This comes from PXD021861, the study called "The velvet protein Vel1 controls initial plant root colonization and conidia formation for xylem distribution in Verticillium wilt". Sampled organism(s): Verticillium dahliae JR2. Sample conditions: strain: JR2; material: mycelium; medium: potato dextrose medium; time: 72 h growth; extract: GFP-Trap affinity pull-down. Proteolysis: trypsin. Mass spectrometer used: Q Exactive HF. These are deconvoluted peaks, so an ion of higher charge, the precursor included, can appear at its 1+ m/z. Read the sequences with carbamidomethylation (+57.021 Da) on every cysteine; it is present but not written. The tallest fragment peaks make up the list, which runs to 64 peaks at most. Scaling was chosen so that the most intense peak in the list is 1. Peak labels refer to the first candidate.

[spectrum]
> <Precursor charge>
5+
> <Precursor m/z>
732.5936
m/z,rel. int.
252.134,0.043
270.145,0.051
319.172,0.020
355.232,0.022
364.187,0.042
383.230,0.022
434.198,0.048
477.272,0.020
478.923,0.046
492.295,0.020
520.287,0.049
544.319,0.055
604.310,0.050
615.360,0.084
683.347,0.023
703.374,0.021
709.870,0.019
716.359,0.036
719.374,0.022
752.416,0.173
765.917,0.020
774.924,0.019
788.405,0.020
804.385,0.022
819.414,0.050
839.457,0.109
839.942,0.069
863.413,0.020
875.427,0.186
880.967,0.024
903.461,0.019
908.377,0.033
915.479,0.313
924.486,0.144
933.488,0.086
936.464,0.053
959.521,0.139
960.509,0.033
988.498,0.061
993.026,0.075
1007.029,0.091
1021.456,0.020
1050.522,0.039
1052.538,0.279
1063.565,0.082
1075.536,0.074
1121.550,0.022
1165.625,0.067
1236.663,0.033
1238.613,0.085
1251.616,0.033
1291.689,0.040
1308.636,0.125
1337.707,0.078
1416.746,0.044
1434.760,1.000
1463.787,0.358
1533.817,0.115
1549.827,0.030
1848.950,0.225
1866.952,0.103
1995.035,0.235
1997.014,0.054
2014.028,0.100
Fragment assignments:
252.134 internal PTA-H2O
270.145 internal PTA
383.230 internal PTAL
478.923 y(12)+++
520.287 internal PTALH
544.319 y(4)
615.360 y(5)
683.347 internal PTALHY
709.870 b(14)-NH3++
752.416 y(6)
765.917 b(15)-H2O++
774.924 b(15)++
880.967 b(17)-H2O++
915.479 y(7)
924.486 b(18)-H2O++
933.488 b(18)++
1007.029 b(19)++
1052.538 y(8)
1063.565 b(20)++
1165.625 y(9)
1236.663 y(10)
1337.707 y(11)
1416.746 y(12)-H2O
1434.760 y(12)
1533.817 y(13)
1549.827 b(29)-NH3++
1848.950 b(18)-NH3
1995.035 b(19)-H2O
Candidates:
  SNASLRPLTLTHGSLETSFLVPTALHYHAQQLR (0.90)
Formula: C163H260N48O48
Share of listed intensity explained: 61%
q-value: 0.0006
Stretches of unproven order: S1-L15, E16-S18, Q30-R33